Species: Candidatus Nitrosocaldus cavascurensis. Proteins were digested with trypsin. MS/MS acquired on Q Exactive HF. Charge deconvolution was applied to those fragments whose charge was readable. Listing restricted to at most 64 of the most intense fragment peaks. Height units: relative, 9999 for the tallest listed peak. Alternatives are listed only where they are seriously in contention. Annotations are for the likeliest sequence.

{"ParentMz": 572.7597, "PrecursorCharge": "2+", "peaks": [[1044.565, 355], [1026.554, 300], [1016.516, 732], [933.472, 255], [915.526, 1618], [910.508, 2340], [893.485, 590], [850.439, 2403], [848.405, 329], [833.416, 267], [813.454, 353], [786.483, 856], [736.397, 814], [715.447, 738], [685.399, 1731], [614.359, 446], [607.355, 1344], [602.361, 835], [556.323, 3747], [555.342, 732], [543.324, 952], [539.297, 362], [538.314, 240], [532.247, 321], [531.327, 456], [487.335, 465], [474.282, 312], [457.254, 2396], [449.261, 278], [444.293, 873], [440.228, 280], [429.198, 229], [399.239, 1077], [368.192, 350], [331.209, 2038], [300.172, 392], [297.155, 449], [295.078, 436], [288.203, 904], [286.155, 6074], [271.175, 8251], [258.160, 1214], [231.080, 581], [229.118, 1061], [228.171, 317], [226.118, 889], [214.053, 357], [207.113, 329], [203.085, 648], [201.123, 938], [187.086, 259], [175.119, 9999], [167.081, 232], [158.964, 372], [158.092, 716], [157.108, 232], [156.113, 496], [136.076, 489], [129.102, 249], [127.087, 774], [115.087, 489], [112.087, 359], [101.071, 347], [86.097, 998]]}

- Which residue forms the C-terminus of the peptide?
  R (arginine).

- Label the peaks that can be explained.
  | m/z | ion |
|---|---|
| 175.12 | y1 |
| 850.44 | y7 |
| 331.21 | y3 |
| 607.36 | y5 |
| 86.10 | L/I immonium |
| 444.29 | y4 |
| 736.40 | y6 |
| 158.09 | y1-NH3 |
| 231.08 | b2-CH4SO |
| 136.08 | Y immonium |
| 295.08 | b2 |
| 112.09 | R-NH3 immonium |
| 833.42 | y7-NH3 |
| 933.47 | y8-CH4SO |
| 157.11 | y1-H2O |

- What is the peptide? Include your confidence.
  M[+15.9949]M[+15.9949]NEYIGVR
Probability: 0.99
Competing matches: none